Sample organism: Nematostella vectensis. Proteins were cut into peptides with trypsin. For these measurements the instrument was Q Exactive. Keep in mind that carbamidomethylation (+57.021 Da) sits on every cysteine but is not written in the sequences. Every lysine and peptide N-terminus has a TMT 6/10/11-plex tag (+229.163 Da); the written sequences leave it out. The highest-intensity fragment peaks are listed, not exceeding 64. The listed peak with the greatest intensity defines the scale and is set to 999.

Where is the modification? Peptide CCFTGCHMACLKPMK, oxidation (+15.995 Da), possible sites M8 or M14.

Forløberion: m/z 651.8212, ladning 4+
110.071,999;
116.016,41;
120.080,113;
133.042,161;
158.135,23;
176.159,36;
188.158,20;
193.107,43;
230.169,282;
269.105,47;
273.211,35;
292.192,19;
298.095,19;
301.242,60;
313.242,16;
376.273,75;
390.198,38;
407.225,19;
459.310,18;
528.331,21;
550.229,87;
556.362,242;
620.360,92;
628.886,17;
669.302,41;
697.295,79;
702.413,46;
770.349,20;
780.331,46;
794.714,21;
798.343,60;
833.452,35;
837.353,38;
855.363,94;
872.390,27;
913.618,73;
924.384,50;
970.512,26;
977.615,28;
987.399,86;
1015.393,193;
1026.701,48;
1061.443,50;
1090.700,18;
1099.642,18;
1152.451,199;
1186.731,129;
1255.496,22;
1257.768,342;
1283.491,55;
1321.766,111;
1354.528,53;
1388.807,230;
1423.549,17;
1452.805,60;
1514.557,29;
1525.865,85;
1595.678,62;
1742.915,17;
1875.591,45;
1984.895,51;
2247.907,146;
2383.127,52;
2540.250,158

Compatible with y3 at 620.360, b8 at 1283.491 and y7 at 1321.766: M14. Not compatible: M8. The peptide is CCFTGCHMACLKPM(+15.99)K, with the modification on M14.

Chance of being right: 0.99
What each peak is: immonium H 110.07; y7-64 1257.77; whole tag 230.17; y3-64 556.36; y8-64 1388.81; b7 1152.45; b6 1015.39; immonium C(cam) 133.04; y6-64 1186.73; immonium F 120.08; y7 1321.77; b5 855.36; y3 620.36; b2 550.23; a6 987.40; y9-64 1525.87; b3 697.30; y1 376.27; y4-64 913.62; y8 1452.81; b4 798.34; b8 1283.49; b9 1354.53; b12 1984.90; y5-64 1026.70; int HM 269.11; int ACLK 702.41; b4-18 780.33; a3 669.30; b5-18 837.35; b1 390.20; b10 1514.56; y4 977.62; a8 1255.50; a4 770.35; int CH 298.10; y2-64 459.31; y5 1090.70; y11-64 1742.92